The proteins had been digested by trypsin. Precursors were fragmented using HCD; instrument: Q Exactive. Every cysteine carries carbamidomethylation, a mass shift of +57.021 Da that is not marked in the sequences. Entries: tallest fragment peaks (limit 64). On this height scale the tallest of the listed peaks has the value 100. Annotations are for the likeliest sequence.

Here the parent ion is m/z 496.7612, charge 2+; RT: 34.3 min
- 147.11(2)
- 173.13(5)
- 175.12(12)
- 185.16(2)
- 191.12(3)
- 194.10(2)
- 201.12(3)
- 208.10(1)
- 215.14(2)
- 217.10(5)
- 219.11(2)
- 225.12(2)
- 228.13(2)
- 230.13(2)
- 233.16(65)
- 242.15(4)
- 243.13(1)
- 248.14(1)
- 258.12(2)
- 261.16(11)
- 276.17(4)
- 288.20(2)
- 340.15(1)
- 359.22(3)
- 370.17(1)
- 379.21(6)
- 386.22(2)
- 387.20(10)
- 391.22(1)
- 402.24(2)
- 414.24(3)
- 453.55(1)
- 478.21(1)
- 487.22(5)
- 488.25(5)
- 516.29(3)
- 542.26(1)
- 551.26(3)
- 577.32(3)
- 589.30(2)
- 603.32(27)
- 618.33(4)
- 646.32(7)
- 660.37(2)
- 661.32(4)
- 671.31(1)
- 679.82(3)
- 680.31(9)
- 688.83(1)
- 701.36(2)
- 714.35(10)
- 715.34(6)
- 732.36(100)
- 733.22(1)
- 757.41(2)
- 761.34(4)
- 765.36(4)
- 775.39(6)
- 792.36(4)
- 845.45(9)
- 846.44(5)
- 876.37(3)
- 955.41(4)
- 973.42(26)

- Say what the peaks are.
  175.12 → y1
215.14 → internal-IE-CO
225.12 → internal-IE-H2O
228.13 → internal-NL
233.16 → a2
243.13 → internal-IE
261.16 → b2
288.20 → y2
402.24 → y3
488.25 → precursor-NH3 2+
516.29 → y4
603.32 → y5
714.35 → y6-H2O
715.34 → y6-NH3
732.36 → y6
845.45 → y7

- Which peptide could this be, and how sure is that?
  FIESNNLR 99%

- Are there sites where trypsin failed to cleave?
  None.

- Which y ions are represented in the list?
  y1, y2, y3, y4, y5, y6 and y7.

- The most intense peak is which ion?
  Ion: y6. m/z: 732.36. Corresponds to the last 6 residues (ESNNLR), charge 1+.